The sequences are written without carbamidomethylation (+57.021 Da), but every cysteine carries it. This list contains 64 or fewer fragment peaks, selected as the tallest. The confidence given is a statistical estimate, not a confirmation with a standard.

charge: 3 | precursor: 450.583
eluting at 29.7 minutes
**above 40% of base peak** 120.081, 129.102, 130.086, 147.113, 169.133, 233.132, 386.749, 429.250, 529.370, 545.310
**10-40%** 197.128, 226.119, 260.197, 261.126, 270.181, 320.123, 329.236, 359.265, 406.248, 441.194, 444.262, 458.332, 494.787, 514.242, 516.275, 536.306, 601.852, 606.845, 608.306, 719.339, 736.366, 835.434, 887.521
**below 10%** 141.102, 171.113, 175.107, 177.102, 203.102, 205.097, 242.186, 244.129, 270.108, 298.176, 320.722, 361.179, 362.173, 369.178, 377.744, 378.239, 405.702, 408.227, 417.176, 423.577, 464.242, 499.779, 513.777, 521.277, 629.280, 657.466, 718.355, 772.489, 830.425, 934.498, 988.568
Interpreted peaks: 129.102 (y1-H2O); 130.086 (y1-NH3); 147.113 (y1); 171.113 (internal AV); 175.107 (internal TT-CO); 197.128 (b2-CH4SO); 203.102 (internal TT); 233.132 (a2); 242.186 (y2-H2O); 244.129 (internal DK); 260.197 (y2); 261.126 (b2); 270.181 (internal AVV); 298.176 (b3-CH4SO); 320.722 (y6-NH3++); 329.236 (y6++); 359.265 (y3); 362.173 (b3); 377.744 (y7-H2O++); 378.239 (y7-NH3++); 386.749 (y7++); 429.250 (parent-CH4SO+++); 444.262 (y8++); 458.332 (y4); 494.787 (y9++); 529.370 (y5); 536.306 (y10-H2O++); 545.310 (y10++); 601.852 (y11++); 629.280 (b6-CH4SO); 657.466 (y6); 772.489 (y7); 887.521 (y8); 988.568 (y9)
Ranked matches:
* M(ox)LTTDDKAVVLK: very strong
Elemental formula: C58H104N14O20S
Monoisotopic mass: 1348.7272 Da
Intensity explained: 63%
Backbone bonds with an ion: 11 of 11
Protein's organism: Homo sapiens
Neutral mass: 1348.727 Da

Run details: Material from Homo sapiens was analysed. The peptides result from digestion with trypsin. The spectra were recorded with HCD fragmentation.